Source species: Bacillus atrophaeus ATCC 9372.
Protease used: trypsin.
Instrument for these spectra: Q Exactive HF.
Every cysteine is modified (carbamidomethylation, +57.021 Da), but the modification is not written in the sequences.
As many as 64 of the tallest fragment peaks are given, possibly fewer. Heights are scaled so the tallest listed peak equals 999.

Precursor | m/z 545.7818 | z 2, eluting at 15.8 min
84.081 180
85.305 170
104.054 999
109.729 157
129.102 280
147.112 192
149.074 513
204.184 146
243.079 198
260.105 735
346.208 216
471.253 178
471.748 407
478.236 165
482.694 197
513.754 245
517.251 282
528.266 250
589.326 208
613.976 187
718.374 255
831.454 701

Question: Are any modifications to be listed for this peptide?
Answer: No modification to report.

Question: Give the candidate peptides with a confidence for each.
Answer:
#1 MQIEKDQAK, probability 0.99

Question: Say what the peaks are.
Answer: 84.081 (imm(K-17)) | 104.054 (imm(M)) | 129.102 (y1-18) | 147.112 (y1) | 243.079 (b2-17) | 260.105 (b2) | 346.208 (y3) | 471.253 (y8-18(2+)) | 471.748 (y8-17(2+)) | 589.326 (y5) | 718.374 (y6) | 831.454 (y7)

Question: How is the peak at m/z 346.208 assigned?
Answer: That's y3 at m/z 346.208, in other words the last 3 residues (QAK), charge 1+.